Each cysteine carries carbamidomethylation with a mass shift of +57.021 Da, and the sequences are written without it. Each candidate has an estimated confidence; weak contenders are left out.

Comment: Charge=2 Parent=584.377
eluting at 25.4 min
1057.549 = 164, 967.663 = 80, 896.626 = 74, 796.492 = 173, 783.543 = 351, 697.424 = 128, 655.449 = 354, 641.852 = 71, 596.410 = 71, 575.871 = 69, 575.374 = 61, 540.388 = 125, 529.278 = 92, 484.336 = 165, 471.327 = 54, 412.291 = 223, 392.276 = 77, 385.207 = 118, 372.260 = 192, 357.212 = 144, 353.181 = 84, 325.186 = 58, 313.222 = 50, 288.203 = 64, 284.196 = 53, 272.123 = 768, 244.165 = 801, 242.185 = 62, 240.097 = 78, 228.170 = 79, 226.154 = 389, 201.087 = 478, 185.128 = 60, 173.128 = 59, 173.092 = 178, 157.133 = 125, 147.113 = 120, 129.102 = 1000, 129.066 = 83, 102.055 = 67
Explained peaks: 147.113 = y1, 244.165 = y2, 372.260 = y3, 471.327 = y4, 655.449 = y6, 783.543 = y7, 392.276 = y7(2+), 896.626 = y8, 967.663 = y9, 484.336 = y9(2+), 201.087 = b2, 272.123 = b3, 385.207 = b4, 697.424 = b7, 796.492 = b8, 129.102 = y1-H2O, 226.154 = y2-H2O, 284.196 = y5-NH3(2+), 173.092 = a2, 357.212 = a4, 575.374 = prec-H2O(2+), 157.133 = AI-CO internal, 185.128 = AI internal, 228.170 = VK internal, 242.185 = IK internal, 313.222 = AIK internal, 412.291 = KALV internal, 102.055 = imm. E, 575.871 = prec-H2O(2+)+i
Likeliest peptide: AEAIKALVKPK (0.99)
Modified residues: none
Molecular formula: C54H98N14O14
Monoisotopic mass: 1166.7387 Da
Matched intensity: 87%
Cleavages seen: 8 of 10
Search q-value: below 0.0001
Residues whose order the peaks leave open: A1-E2, A6-L7

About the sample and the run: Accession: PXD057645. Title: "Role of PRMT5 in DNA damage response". organism=Homo sapiens. Digestion was done with trypsin. Measured on Orbitrap Exploris 240 (HCD).